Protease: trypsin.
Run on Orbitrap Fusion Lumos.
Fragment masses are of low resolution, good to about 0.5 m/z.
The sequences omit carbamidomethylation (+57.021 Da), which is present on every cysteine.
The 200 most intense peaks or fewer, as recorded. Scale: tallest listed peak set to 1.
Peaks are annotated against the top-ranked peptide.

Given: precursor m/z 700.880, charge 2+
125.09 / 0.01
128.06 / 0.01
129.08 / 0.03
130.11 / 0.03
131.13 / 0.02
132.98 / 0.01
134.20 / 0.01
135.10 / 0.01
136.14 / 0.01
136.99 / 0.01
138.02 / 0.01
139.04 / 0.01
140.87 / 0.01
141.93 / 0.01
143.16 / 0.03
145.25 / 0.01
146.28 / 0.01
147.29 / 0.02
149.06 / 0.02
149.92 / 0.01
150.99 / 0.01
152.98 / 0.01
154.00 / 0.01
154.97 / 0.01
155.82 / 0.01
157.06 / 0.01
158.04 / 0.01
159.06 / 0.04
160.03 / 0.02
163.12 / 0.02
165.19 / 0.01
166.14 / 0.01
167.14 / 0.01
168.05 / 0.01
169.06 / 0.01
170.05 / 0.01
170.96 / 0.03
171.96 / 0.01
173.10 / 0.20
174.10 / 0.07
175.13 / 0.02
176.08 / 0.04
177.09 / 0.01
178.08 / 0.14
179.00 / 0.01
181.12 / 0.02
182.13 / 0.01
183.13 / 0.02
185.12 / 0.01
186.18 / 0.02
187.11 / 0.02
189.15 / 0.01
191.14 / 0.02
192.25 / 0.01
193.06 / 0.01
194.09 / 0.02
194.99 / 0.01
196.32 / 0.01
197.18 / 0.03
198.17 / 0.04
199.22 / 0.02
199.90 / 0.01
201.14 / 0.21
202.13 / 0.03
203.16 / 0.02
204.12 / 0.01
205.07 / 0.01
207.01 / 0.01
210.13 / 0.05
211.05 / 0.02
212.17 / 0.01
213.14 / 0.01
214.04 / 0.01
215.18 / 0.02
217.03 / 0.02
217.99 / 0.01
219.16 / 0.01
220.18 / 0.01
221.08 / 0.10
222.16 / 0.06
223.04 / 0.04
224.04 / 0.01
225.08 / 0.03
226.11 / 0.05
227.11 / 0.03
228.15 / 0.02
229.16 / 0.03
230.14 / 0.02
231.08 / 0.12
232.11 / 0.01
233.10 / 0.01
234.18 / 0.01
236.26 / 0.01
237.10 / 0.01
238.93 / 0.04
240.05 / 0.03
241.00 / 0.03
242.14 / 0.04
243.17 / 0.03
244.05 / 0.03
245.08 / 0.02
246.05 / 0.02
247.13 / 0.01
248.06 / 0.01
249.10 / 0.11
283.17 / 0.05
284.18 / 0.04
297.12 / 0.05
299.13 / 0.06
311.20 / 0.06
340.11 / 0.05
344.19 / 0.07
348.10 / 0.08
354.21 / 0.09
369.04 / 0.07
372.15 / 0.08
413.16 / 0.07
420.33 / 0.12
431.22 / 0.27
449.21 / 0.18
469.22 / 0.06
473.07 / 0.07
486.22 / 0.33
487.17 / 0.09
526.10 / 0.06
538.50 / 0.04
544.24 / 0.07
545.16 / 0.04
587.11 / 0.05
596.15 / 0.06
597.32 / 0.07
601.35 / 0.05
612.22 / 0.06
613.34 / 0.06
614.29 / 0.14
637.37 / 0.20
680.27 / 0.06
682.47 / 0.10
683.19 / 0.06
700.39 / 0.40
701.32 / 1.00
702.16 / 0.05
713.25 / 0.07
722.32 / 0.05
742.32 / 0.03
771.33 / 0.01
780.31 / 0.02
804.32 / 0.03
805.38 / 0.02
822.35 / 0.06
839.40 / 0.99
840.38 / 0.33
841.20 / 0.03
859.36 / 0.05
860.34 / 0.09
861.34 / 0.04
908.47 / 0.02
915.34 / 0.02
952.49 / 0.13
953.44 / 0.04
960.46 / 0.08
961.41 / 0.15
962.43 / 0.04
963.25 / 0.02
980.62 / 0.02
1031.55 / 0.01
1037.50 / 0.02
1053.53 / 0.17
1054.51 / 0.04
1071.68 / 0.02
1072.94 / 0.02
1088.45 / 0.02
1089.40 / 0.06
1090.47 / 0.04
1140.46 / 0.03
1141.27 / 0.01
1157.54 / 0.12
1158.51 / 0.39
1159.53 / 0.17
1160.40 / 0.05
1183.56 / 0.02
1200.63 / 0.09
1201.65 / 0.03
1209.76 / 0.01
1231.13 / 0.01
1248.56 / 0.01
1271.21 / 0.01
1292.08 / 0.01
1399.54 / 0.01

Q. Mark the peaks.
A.
486.22	y4
614.29	y5
742.32	y6
839.40	y7
420.33	y7 2+
952.49	y8
1053.53	y9
1200.63	y10
201.14	b2
348.10	b3
449.21	b4
129.08	y1-H2O
469.22	y4-NH3
597.32	y5-NH3
822.35	y7-NH3
1183.56	y10-NH3
183.13	b2-H2O
431.22	b4-H2O
544.24	b5-H2O
173.10	a2
372.15	y3-NH3 or y6 2+
487.17	y4 iso1
840.38	y7 iso1
953.44	y8 iso1
1054.51	y9 iso1
1201.65	y10 iso1

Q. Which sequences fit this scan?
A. SIFTLPQQPNQK (prob. 98%)

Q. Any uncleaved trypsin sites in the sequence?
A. Zero missed sites.

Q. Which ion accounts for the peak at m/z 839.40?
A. The signal at m/z 839.40 corresponds to y7, namely the last 7 residues (PQQPNQK), charge 1+.